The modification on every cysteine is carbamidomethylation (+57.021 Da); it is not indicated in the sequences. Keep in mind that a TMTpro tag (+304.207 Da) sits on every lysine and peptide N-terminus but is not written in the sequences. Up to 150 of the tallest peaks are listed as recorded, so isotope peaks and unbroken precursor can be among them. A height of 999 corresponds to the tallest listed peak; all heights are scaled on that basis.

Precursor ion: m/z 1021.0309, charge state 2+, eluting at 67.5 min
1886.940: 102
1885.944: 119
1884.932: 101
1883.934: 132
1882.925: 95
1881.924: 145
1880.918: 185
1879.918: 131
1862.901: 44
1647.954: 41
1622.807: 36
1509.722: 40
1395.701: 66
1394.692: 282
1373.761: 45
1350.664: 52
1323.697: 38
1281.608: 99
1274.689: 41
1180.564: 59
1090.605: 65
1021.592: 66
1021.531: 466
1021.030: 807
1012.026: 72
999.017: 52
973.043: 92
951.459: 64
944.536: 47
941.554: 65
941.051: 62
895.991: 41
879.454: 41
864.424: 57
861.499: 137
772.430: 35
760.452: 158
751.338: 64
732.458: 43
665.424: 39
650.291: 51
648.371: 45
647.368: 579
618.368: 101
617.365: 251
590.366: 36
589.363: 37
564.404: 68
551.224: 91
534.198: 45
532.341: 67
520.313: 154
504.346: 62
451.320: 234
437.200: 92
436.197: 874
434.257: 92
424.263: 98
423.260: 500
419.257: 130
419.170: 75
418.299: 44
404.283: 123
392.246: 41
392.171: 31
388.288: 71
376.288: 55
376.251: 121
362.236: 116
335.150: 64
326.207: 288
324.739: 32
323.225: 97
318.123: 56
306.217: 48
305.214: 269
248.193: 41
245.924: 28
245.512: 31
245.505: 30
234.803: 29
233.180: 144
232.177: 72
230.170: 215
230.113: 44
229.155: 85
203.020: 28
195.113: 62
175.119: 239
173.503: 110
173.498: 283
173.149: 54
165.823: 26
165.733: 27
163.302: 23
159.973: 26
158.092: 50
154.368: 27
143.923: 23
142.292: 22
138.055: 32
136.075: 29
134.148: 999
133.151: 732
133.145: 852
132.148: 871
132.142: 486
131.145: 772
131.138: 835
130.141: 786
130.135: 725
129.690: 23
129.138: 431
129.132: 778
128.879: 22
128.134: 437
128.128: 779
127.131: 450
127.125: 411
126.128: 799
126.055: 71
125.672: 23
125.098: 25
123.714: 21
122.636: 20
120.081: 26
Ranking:
1. GGLDLTTQSLTVDTCR, 99%
Modified residues: only the fixed ones
Elemental formula: C78[13C]7H146N22[15N]2O31S
Precursor error: -0.5 ppm
Bonds covered: 14 of 15
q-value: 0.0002
Order not shown by the fragments: T7-Q8
Labelled peaks: reporter ion = 134.148, y3 = 436.197, reporter ion = 132.148, reporter ion = 133.145, reporter ion = 131.138, precursor^2 = 1021.030, reporter ion = 126.128, reporter ion = 130.141, reporter ion = 128.128, reporter ion = 129.132, reporter ion = 131.145, reporter ion = 133.151, reporter ion = 130.135, b4 = 647.368, reporter ion = 132.142, precursor^2+i = 1021.531, reporter ion = 127.131, reporter ion = 128.134, reporter ion = 129.138, reporter ion = 127.125, y12 = 1394.692, intact tag = 305.214, y1 = 175.119, b5 = 760.452, b6 = 861.499, b2 = 419.257, b1 = 362.236, y11 = 1281.608, y3+i = 437.200, y4 = 551.224, y3-17 = 419.170, precursor-18^2 = 1012.026, b3 = 532.341, y12+i = 1395.701, b8 = 1090.605, y8 = 951.459, y2 = 335.150, y6 = 751.338, a3 = 504.346, y10 = 1180.564, y7 = 864.424, y2-17 = 318.123, y5 = 650.291, y1-17 = 158.092, intact tag+i = 306.217, b7-18 = 944.536, b4+i = 648.371, y4-17 = 534.198, b11-18 = 1373.761, TQ internal = 230.113, a5 = 732.458, y13 = 1509.722, y14 = 1622.807

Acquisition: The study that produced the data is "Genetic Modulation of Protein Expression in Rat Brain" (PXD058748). Biological source: Rattus norvegicus. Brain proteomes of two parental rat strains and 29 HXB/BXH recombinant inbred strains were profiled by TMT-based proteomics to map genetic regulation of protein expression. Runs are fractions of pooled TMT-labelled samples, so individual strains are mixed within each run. The digest was prepared with trypsin. Fragmentation was carried out by HCD, with Orbitrap Fusion as the instrument.